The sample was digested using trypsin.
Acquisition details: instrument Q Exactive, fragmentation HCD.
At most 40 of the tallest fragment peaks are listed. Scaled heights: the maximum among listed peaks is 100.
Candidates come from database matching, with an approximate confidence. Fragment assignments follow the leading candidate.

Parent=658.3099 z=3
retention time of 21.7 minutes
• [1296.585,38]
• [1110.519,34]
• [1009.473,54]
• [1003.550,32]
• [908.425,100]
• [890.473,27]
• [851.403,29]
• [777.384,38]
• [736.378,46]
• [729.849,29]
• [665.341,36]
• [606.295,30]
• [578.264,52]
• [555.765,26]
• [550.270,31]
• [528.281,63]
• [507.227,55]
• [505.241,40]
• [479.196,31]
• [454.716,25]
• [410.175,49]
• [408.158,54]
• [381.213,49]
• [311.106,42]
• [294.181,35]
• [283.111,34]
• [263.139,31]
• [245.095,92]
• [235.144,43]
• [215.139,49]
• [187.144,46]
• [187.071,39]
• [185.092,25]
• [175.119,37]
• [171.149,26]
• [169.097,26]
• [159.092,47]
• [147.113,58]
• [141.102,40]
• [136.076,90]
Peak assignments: 136.076: Y immonium | 141.102: a2 | 147.113: y1 | 169.097: b2 | 187.071: internal GE | 235.144: internal YV-CO | 245.095: internal PM(+15.99) | 263.139: internal YV | 283.111: internal M(+15.99)Y-CO | 294.181: y2 | 311.106: internal M(+15.99)Y | 381.213: y3 | 408.158: internal PM(+15.99)Y | 410.175: internal M(+15.99)YV | 454.716: y8++ | 479.196: b4 | 505.241: y9++ | 507.227: internal PM(+15.99)YV | 528.281: y4 | 550.270: a5 | 555.765: y10++ | 578.264: b5 | 606.295: internal PM(+15.99)YVV | 665.341: y5 | 736.378: y6 | 851.403: y7 | 908.425: y8 | 1009.473: y9 | 1110.519: y10 | 1296.585: y12
Peptide candidates:
1. APM(+15.99)YVVGETTGDAHFSFK	0.99
PTMs: oxidation on M3 | Chemical formula: C89H129N21O28S | Share of listed intensity explained: 79% | Bonds covered: 14 of 17 | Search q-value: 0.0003